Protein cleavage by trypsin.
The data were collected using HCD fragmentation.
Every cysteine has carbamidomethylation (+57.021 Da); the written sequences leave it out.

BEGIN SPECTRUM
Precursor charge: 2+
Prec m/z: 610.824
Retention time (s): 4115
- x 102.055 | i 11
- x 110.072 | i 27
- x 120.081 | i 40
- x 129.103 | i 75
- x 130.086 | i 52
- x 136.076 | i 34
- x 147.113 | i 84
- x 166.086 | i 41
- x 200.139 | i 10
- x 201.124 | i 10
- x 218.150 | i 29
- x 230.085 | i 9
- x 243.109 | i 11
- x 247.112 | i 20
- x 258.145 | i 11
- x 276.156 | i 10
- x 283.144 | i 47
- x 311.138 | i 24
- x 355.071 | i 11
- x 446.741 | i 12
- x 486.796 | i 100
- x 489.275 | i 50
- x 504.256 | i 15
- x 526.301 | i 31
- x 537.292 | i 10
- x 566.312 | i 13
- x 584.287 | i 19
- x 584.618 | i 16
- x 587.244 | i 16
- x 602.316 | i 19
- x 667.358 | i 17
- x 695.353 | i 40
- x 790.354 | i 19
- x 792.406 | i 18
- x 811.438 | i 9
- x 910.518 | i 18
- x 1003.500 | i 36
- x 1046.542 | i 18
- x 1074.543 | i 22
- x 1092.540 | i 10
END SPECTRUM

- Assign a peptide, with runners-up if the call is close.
  FYVREPPNAK
Match confidence: near certain

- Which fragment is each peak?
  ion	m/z
imm. E	102.06
imm. F	120.08
y1-H2O	129.10
y1-NH3	130.09
imm. Y	136.08
y1	147.11
y2-H2O	200.14
y2-NH3	201.12
y2	218.15
a2	283.14
b2	311.14
y5	526.30
y9++	537.29
b4	566.31
precursor-NH3++	602.32
a5	667.36
b5	695.35
b6	792.41
y7	811.44
y8	910.52
b8	1003.50
a9	1046.54
b9	1074.54